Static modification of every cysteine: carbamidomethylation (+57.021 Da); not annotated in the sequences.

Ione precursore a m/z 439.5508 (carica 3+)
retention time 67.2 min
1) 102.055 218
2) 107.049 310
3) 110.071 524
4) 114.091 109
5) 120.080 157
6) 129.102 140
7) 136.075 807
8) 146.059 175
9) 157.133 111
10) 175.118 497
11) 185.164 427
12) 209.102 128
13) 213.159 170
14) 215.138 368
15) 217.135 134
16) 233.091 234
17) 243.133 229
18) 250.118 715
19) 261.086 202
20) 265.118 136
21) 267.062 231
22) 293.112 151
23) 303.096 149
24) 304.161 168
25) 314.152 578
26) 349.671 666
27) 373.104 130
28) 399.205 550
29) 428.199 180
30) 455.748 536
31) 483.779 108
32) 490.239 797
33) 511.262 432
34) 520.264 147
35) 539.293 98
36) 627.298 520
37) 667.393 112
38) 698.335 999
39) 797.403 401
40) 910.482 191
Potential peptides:
1) NYELVAHWER | 99%
Modified residues: none | Chemical formula: C60H85N17O17 | Intensity explained: 82% | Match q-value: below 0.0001 | Protein match: superoxide dismutase (BATR1942_08335, A0ABM5LXD3) | Protein's organism: Bacillus atrophaeus | Measured neutral mass: 1315.631 Da | Order not shown by the fragments: N1-Y2
Ions assigned: 698.34: y5 | 136.08: immonium Y | 490.24: y3 | 250.12: a2 | 349.67: y5^2 | 314.15: y4^2 | 399.21: y6^2 | 455.75: y7^2 | 110.07: immonium H | 627.30: y4 | 175.12: y1 | 511.26: y8-18^2 | 185.16: internal-LV-28 | 797.40: y6 | 215.14: internal-EL-28 | 243.13: internal-EL | 102.06: immonium E | 261.09: b2-17 | 910.48: y7 | 213.16: internal-LV | 304.16: y2 | 293.11: internal-YE | 520.26: y8^2 | 265.12: internal-YE-28 | 209.10: internal-AH

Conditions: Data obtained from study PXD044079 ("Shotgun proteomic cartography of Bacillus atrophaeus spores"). Species of origin: Bacillus atrophaeus ATCC 9372. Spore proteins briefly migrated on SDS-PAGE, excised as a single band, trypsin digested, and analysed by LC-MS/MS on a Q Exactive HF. Recorded for this sample: strain: ATCC 9372; material: spores; extract: SDS-PAGE single band, trypsin digest. Digestion was done with trypsin. Data were collected on Q Exactive HF.